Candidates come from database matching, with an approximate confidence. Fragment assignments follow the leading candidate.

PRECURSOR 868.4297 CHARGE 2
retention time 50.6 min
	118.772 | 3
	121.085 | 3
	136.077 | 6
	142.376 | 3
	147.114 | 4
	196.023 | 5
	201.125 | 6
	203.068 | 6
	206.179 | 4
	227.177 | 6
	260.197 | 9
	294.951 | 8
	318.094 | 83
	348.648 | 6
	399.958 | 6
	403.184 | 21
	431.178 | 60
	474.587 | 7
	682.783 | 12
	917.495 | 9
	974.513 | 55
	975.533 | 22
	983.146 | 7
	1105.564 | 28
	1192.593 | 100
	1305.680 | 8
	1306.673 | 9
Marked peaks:
  147.114 y1 +K
  260.197 y2 +L
  917.495 y8
  974.513 y9 +G
  1105.564 y10 +M
  1192.593 y11 +S
  1305.680 y12 +I
  203.068 b2 +SD
  318.094 b3 +D
  431.178 b4 +L
  403.184 a4
  201.125 IS internal
  227.177 LI internal
  1306.673 y12 isotope
Leading candidate: SDDLISMGSNDIEVLK
Conf.: high
Close rivals: none
Modifications: none
Precursor mass error: +5.9 ppm
Species: Homo sapiens

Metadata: The sample under study is from Homo sapiens. The technique used to fragment the peptides was HCD.